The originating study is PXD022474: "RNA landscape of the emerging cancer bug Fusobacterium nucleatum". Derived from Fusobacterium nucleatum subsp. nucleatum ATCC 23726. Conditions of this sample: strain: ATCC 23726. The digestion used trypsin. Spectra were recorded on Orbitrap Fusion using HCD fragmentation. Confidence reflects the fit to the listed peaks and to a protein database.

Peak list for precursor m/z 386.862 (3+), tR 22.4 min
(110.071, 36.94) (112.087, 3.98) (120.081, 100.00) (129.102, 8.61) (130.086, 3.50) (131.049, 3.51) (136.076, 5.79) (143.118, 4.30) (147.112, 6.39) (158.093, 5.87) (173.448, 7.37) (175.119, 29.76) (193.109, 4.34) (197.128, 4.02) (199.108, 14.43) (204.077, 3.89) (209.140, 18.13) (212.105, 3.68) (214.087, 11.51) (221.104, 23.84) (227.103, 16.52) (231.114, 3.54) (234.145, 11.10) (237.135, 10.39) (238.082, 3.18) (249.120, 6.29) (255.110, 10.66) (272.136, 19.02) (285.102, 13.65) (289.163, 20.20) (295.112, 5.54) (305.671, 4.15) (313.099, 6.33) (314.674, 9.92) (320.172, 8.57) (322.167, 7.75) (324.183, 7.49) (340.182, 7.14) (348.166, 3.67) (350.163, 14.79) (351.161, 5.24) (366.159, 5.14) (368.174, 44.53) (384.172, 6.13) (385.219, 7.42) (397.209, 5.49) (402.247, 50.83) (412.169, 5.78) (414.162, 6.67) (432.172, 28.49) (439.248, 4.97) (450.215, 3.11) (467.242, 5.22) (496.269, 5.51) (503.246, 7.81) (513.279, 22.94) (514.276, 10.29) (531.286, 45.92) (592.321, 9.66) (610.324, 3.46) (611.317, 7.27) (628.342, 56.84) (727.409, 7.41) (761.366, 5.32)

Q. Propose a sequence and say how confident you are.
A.
1) FM[Oxidation]HVPELNR (prob. 0.99)

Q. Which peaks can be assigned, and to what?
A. 110.07 [H immonium]; 112.09 [R-17 immonium]; 120.08 [F immonium]; 158.09 [y1-17]; 175.12 [y1]; 197.13 [internal VP]; 199.11 [internal PE-28]; 209.14 [internal HV-28]; 227.10 [internal PE]; 231.11 [b2-64]; 237.14 [internal HV]; 272.14 [y2-17]; 285.10 [internal M[Oxidation]H]; 289.16 [y2]; 295.11 [b2]; 305.67 [y5-18(2+)]; 314.67 [y5(2+)]; 368.17 [b3-64]; 384.17 [internal M[Oxidation]HV]; 385.22 [y3-17]; 402.25 [y3]; 414.16 [b3-18]; 432.17 [b3]; 467.24 [b4-64]; 513.28 [y4-18]; 531.29 [y4]; 611.32 [y5-17]; 628.34 [y5]; 727.41 [y6]